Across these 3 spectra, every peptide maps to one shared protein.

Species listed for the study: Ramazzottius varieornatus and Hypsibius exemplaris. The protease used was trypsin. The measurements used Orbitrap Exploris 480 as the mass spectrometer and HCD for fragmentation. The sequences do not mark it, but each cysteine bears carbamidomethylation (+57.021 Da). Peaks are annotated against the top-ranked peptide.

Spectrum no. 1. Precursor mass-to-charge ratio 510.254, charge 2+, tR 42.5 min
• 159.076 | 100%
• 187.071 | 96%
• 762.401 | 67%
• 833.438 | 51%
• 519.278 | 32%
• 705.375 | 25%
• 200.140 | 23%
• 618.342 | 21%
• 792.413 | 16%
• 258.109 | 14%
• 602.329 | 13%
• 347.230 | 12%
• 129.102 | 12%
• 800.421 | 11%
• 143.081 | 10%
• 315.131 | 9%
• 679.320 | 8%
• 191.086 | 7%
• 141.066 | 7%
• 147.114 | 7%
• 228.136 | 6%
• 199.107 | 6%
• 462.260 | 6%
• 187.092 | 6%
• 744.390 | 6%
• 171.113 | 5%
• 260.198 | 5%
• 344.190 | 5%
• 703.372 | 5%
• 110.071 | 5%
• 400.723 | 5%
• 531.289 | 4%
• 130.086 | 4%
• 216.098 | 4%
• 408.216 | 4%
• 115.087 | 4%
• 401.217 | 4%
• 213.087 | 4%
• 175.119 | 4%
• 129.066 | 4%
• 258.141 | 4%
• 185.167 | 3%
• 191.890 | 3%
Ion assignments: y1 +K at 147.114, y2 +L at 260.198, y3 +S at 347.230, y4 +D at 462.260, y5 +G at 519.278, y6 +V at 618.342, y7 +S at 705.375, y8 +G at 762.401, y9 +A at 833.438, b2 +DA at 187.071, b3 +A at 258.109, b4 +G at 315.131, y1-H2O at 129.102, y1-NH3 at 130.086, y7-H2O 2+ at 344.190, y8-H2O at 744.390, y9-H2O 2+ at 408.216, a2 at 159.076, int. AA-CO at 115.087, int. AG at 129.066, int. AA at 143.081, int. AGS at 216.098
Top hit: DAAGSVGDSLK
Confidence: confident
Runners-up: none

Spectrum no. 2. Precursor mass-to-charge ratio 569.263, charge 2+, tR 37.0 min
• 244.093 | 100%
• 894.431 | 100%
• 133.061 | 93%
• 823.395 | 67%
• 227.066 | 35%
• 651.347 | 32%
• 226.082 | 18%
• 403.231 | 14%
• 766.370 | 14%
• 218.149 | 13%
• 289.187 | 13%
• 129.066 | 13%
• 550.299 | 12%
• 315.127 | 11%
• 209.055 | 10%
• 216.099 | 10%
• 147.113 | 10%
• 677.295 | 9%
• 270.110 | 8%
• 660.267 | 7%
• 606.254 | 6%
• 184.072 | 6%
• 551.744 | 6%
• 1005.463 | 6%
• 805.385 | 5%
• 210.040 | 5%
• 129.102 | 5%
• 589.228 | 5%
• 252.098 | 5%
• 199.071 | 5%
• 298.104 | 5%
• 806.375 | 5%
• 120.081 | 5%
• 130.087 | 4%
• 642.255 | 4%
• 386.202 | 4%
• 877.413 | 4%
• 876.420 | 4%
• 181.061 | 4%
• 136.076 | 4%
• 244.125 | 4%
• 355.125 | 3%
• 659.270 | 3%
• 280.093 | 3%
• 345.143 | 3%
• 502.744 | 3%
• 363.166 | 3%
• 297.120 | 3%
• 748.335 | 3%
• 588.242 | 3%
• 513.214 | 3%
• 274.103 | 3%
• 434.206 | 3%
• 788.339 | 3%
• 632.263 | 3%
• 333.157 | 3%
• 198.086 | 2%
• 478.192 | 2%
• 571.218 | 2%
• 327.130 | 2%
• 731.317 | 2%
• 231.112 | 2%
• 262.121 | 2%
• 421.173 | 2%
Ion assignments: y1 +K at 147.113, y2 +A at 218.149, y3 +A at 289.187, y4 +N at 403.231, y5 +F at 550.299, y6 +T at 651.347, y7 +D at 766.370, y8 +G at 823.395, y9 +A at 894.431, b2 +DQ at 244.093, b3 +A at 315.127, y1-H2O at 129.102, y1-NH3 at 130.087, y4-NH3 at 386.202, y8-H2O at 805.385, y8-NH3 at 806.375, y9-H2O at 876.420, y9-NH3 at 877.413, y10-NH3 at 1005.463, y10-H2O 2+ at 502.744, b2-H2O at 226.082, b2-NH3 at 227.066, b3-H2O at 297.120, b3-NH3 at 298.104, b4-NH3 at 355.125, a2 at 216.099, int. AG at 129.066, int. FN at 262.121, int. GDT at 274.103, int. FNA at 333.157, int. AGDT at 345.143, int. TFN at 363.166, int. GDTF at 421.173, int. TFNA at 434.206, int. DTFN at 478.192, imm. F at 120.081
Top hit: DQAGDTFNAAK
Confidence: confident
Runners-up: none

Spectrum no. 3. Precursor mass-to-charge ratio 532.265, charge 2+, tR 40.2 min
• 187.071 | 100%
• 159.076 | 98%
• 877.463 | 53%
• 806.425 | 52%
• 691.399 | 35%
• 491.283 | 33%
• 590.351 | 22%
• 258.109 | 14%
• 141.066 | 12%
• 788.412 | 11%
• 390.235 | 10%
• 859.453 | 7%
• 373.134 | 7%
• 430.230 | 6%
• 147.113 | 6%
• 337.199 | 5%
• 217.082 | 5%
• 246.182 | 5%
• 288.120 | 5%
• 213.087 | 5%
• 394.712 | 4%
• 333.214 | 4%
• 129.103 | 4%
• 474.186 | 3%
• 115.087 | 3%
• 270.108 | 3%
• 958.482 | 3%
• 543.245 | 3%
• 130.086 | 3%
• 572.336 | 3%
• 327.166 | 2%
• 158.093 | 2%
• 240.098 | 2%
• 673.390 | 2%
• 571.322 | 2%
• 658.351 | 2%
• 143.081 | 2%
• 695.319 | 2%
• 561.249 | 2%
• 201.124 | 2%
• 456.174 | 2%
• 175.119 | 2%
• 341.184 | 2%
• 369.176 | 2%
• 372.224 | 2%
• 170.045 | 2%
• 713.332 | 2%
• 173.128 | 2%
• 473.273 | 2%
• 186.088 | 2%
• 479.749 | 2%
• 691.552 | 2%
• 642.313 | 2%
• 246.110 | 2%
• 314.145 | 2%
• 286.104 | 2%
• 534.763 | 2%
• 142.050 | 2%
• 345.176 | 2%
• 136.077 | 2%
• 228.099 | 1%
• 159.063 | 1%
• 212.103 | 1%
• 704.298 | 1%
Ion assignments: y1 +K at 147.113, y2 +V at 246.182, y3 +S at 333.214, y4 +G at 390.235, y5 +T at 491.283, y6 +V at 590.351, y7 +T at 691.399, y8 +D at 806.425, y9 +A at 877.463, b2 +DA at 187.071, b3 +A at 258.109, b4 +D at 373.134, b5 +T at 474.186, y1-H2O at 129.103, y1-NH3 at 130.086, y4-H2O at 372.224, y5-H2O at 473.273, y6-H2O at 572.336, y7-H2O at 673.390, y7-H2O 2+ at 337.199, y8-H2O at 788.412, y8-H2O 2+ at 394.712, y9-H2O at 859.453, y9-H2O 2+ at 430.230, b3-H2O at 240.098, b5-H2O at 456.174, a2 at 159.076, int. AA-CO at 115.087, int. AA at 143.081, int. TV-CO at 173.128, int. TV at 201.124, int. DT at 217.082, int. TGS-H2O at 228.099, int. TGS at 246.110, int. ADT-H2O at 270.108, int. ADT at 288.120, int. VTGS at 345.176
Top hit: DAADTVTGSVK
Confidence: confident
Runners-up: none

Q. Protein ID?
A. LEA7 (RvY_01467-1, A0A1D1UMH5, Ramazzottius varieornatus).

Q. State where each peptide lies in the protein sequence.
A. DAADTVTGSVK (97-107), DQAGDTFNAAK (151-161), DAAGSVGDSLK (177-187).

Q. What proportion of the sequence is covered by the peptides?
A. 33 of its 348 residues (9%).